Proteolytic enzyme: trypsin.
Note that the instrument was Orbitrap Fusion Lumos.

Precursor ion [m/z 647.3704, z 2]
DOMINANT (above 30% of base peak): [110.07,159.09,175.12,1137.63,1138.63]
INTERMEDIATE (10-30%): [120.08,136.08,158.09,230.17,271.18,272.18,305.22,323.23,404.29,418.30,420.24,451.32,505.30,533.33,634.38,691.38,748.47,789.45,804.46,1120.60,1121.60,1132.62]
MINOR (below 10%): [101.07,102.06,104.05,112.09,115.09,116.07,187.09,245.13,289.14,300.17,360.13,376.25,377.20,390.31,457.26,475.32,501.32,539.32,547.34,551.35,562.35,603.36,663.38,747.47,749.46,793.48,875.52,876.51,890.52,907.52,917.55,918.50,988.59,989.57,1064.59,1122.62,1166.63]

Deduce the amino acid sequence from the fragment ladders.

The precursor at m/z 647.3704 with charge 2+ has a neutral mass of 1292.726 Da.

y ladder as read from the C-terminus, with water plus a proton (19.018) as the base:
y1 175.12: +156.10 = R
y3 377.20: +202.08 = a gap that fits A + M, or T + T (order open)
y5 603.36: +226.16 = perhaps L/I + L/I
y6 789.45: +186.09 = W
MH+ minus the last y ion: 504.28 = a gap that fits A + E, after taking off the terminal +304.21 (order open)

The b series is read from the N-terminus and starts from a proton (1.007):
b2 505.30: +504.29 = a gap that fits A + E, after taking off the terminal +304.21 (order open)
b3 691.38: +186.08 = W
b4 804.46: +113.08 = L/I
b5 917.55: +113.09 = L/I
b6 988.59: +71.04 = A
End of the b ladder to MH+ - H2O: 287.13 = a gap that fits M + R, or T + W (order open)

Across the two ladders, b 988.59 to the complement of y 175.12: 131.03 = M

Sequence with mass gaps: [504.29 Da]WLLAMR. Mass does not tell L from I, so L stands for either.

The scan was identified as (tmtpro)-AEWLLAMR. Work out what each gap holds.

Gap 504.29 -> (tmtpro)-AE (504.287)
Total: 1292.724 Da calculated, 1292.726 Da from the precursor.

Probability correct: 99%
Annotation: 175.12 y1 | 377.20 y3 | 603.36 y5 | 789.45 y6 | 505.30 b2 | 691.38 b3 | 804.46 b4 | 917.55 b5 | 988.59 b6 | 158.09 y1-NH3 | 289.14 y2-NH3 | 663.38 a3 | 102.06 imm. E | 104.05 imm. M | 112.09 imm. R-NH3 | 159.09 imm. W | 305.22 whole tag